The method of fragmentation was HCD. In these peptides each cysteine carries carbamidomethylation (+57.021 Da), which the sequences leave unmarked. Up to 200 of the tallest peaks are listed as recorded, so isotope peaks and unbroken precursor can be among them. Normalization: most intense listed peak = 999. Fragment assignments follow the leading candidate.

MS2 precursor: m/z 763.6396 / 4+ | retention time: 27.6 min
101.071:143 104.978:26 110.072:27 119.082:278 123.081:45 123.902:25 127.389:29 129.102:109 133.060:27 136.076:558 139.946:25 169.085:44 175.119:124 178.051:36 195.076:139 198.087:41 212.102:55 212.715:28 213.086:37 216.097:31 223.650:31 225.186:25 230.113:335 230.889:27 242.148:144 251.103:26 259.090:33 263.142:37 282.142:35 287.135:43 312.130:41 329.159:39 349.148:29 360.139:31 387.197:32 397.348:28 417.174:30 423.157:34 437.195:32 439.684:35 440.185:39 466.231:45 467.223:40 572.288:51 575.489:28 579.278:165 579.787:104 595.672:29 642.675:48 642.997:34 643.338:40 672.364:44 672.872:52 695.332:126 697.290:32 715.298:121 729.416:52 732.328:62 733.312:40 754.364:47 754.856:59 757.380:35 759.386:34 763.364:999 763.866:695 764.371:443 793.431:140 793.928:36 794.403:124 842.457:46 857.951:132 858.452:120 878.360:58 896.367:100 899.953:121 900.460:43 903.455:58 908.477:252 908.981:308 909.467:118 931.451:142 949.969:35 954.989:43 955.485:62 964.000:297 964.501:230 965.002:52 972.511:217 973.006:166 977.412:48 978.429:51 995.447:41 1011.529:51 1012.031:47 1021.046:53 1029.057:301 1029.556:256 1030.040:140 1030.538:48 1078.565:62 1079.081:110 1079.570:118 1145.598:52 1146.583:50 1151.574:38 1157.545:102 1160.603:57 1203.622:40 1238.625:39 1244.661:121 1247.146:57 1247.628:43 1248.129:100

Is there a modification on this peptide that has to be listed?
No, nothing to report.

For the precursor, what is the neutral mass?
3050.529 Da = 4 × (m/z − 1.00728).

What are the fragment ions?
* 101.071 = imm(Q)
* 133.060 = y1
* 136.076 = imm(Y)
* 198.087 = internal SQ-H2O
* 212.102 = b2-H2O
* 213.086 = b2-NH3
* 216.097 = internal SQ
* 230.113 = b2
* 242.148 = internal LQ
* 251.103 = internal SY
* 259.090 = internal EE
* 287.135 = b3
* 360.139 = internal TEE
* 387.197 = internal RET
* 672.364 = y11^2+
* 715.298 = b8-H2O
* 733.312 = b8
* 757.380 = y6-H2O
* 759.386 = precursor-NH3^4+
* 793.431 = y13^2+
* 793.928 = y13^2+ M+1
* 857.951 = y14^2+
* 858.452 = y14^2+ M+1
* 878.360 = b9-H2O
* 896.367 = b9
* 899.953 = y15-NH3^2+
* 900.460 = y15-NH3^2+ M+1
* 903.455 = y7
* 908.477 = y15^2+
* 908.981 = y15^2+ M+1
* 964.000 = y16-NH3^2+
* 964.501 = y16-NH3^2+ M+1
* 965.002 = y16-NH3^2+ M+2
* 972.511 = y16^2+
* 973.006 = y16^2+ M+1
* 977.412 = b10-H2O
* 978.429 = b10-NH3
* 995.447 = b10
* 1029.057 = y17^2+
* 1029.556 = y17^2+ M+1
* 1078.565 = y18^2+
* 1145.598 = y9
* 1203.622 = y20^2+
* 1238.625 = y21-NH3^2+
* 1244.661 = y10
* 1247.146 = y21^2+

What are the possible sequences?
#1 TQGGSQSSYVLQTEELVVNKQQRETKN	firm, 99%

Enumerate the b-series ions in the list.
b2, b3, b8, b9 and b10.

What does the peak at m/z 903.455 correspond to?
The ion observed at m/z 903.455 is y7. It represents the last 7 residues (QQRETKN), charge 1+.